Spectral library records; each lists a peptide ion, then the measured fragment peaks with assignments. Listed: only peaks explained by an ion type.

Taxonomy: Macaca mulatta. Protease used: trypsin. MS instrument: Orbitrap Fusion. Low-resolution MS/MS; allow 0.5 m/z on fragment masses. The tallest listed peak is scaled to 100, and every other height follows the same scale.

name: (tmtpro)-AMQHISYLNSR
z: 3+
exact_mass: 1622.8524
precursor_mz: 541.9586
|| mass || Intensity || assignment ||
|| 386.8 || 64 || b4^2+ ||
|| 443.3 || 34 || b5^2+ ||
|| 495.3 || 9 || y8^2+ ||
|| 507.4 || 4 || b2 ||
|| 536.3 || 10 || precursor-H2O^3+ ||
|| 635.4 || 42 || b3 ||
|| 636.4 || 12 || b3 M+1 ||
|| 652.4 || 13 || y5 ||
|| 653.4 || 5 || y5 M+1 ||
|| 739.5 || 100 || y6 ||
|| 740.5 || 33 || y6 M+1 ||
|| 772.5 || 8 || b4 ||
|| 852.5 || 24 || y7 ||
|| 853.5 || 9 || y7 M+1 ||
//
Confidence: near certain

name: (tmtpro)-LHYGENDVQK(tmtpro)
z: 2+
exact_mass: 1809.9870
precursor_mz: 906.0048
|| mass || Intensity || assignment ||
|| 390.4 || 11 || a1 ||
|| 418.4 || 35 || b1 ||
|| 451.4 || 35 || y1 ||
|| 527.4 || 12 || a2 ||
|| 555.4 || 46 || b2 ||
|| 556.4 || 6 || b2 M+1 ||
|| 561.4 || 5 || y2-H2O ||
|| 562.4 || 12 || y2-NH3 ||
|| 579.4 || 26 || y2 ||
|| 678.5 || 86 || y3 ||
|| 679.5 || 14 || y3 M+1 ||
|| 690.5 || 19 || a3 ||
|| 697.4 || 24 || y9^2+ ||
|| 718.5 || 45 || b3 ||
|| 719.5 || 7 || b3 M+1 ||
|| 775.5 || 15 || b4 ||
|| 793.5 || 15 || y4 ||
|| 876.6 || 7 || a5 ||
|| 897.0 || 15 || precursor-H2O^2+ ||
|| 1018.5 || 16 || b6 ||
|| 1036.6 || 12 || y6 ||
|| 1093.6 || 81 || y7 ||
|| 1094.6 || 20 || y7 M+1 ||
|| 1133.6 || 100 || b7 ||
|| 1134.5 || 27 || b7 M+1 ||
|| 1232.7 || 33 || b8 ||
|| 1233.7 || 11 || b8 M+1 ||
|| 1256.7 || 70 || y8 ||
|| 1257.7 || 19 || y8 M+1 ||
|| 1360.7 || 47 || b9 ||
|| 1361.8 || 16 || b9 M+1 ||
|| 1376.7 || 5 || y9-NH3 ||
|| 1393.7 || 82 || y9 ||
|| 1394.7 || 27 || y9 M+1 ||
//
Confidence: near certain

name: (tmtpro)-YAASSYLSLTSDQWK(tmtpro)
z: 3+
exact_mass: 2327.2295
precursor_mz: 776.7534
|| mass || Intensity || assignment ||
|| 451.3 || 100 || y1 ||
|| 452.3 || 22 || y1 M+1 ||
|| 530.8 || 8 || b7^2+ ||
|| 539.3 || 7 || b2 ||
|| 565.3 || 14 || b8-H2O^2+ ||
|| 574.4 || 9 || b8^2+ ||
|| 621.9 || 28 || b9-H2O^2+ ||
|| 630.8 || 7 || b9^2+ ||
|| 637.4 || 75 || y2 ||
|| 638.4 || 18 || y2 M+1 ||
|| 672.5 || 14 || b10-H2O^2+ ||
|| 681.4 || 54 || b10^2+ ||
|| 715.9 || 43 || b11-H2O^2+ ||
|| 765.6 || 33 || y3 ||
|| 766.5 || 14 || y3 M+1 ||
|| 837.4 || 11 || b13-H2O^2+ ||
|| 880.5 || 20 || y4 ||
|| 881.6 || 9 || y4 M+1 ||
|| 886.6 || 7 || y13-H2O^2+ ||
|| 931.1 || 9 || y14^2+ ||
|| 939.5 || 75 || b14^2+ ||
|| 947.6 || 7 || b6 ||
|| 967.6 || 21 || y5 ||
|| 1060.6 || 21 || b7 ||
|| 1061.7 || 10 || b7 M+1 ||
|| 1068.6 || 13 || y6 ||
|| 1069.7 || 9 || y6 M+1 ||
|| 1260.7 || 12 || b9 ||
|| 1261.8 || 8 || b9 M+1 ||
//
Confidence: near certain